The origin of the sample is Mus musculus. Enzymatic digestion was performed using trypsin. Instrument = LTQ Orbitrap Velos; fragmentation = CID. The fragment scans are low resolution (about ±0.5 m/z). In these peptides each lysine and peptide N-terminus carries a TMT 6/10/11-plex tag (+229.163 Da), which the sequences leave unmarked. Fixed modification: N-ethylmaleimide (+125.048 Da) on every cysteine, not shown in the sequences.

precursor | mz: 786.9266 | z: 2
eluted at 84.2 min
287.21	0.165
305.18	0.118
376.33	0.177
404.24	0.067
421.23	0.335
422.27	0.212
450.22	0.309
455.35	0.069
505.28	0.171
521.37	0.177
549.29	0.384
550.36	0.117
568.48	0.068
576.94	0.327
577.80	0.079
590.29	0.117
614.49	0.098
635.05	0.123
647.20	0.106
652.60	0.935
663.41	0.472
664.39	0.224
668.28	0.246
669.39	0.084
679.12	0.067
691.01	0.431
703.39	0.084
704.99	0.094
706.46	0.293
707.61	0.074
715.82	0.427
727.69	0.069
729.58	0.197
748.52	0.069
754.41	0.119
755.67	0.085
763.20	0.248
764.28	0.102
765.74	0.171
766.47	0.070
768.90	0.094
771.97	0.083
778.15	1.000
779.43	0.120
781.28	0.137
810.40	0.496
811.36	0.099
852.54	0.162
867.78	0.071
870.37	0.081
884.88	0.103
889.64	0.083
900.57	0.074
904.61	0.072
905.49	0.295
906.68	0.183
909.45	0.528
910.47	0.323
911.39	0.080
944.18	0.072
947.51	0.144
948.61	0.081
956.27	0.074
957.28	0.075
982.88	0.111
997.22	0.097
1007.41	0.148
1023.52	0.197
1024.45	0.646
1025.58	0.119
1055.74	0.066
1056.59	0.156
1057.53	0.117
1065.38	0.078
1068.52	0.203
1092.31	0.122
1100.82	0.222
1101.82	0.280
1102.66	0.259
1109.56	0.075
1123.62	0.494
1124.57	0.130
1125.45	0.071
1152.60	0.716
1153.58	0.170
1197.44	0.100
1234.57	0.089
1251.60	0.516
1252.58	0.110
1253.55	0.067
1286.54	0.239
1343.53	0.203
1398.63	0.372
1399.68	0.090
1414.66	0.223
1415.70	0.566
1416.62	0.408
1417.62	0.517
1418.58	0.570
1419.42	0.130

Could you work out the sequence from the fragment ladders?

Precursor neutral mass is 1571.839 Da (m/z 786.9266, charge state 2+).

y ladder as read from the C-terminus, with water plus a proton (19.018) as the base:
y ion 421.23: +402.21 = an unresolved gap
y ion 910.47: +489.24 = an unresolved gap
y ion 1024.45: +113.98 = N
y ion 1123.62: +99.17 = V
y ion 1286.54: +162.92 = Y
Subtract the last y ion from the whole peptide (MH+): 286.31 = G with the terminal +229.16

b ladder from the N-terminus, baseline proton = 1.007:
b1 287.21: +286.20 = G with the terminal +229.16
b2 450.22: +163.01 = Y
b3 549.29: +99.07 = V
b4 663.41: +114.12 = N
b5 810.40: +146.99 = F
b6 909.45: +99.05 = V
b7 1023.52: +114.07 = N
b8 1152.60: +129.08 = E
b9 1251.60: +99.00 = V
b10 1398.63: +147.03 = F
Spacing between the final b ion and MH+ minus water: 156.21 = R

The peptide assignment is GYVNFVNEVFR, for which the calculated mass is 1571.830 Da.

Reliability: 99%
What each peak is: b(1) 287.21 | y(2)-NH3 305.18 | y(3)-NH3 404.24 | y(3) 421.23 | b(2) 450.22 | a(3) 521.37 | b(3) 549.29 | b(4) 663.41 | precursor-H2O++ 778.15 | b(5) 810.40 | b(5) 13C 811.36 | b(6) 909.45 | y(7) 910.47 | y(7) 13C 911.39 | b(7) 1023.52 | y(8) 1024.45 | y(8) 13C 1025.58 | y(9) 1123.62 | y(9) 13C 1124.57 | b(8) 1152.60 | b(8) 13C 1153.58 | b(9)-NH3 1234.57 | b(9) 1251.60 | b(9) 13C 1252.58 | y(10) 1286.54 | b(10) 1398.63 | b(10) 13C 1399.68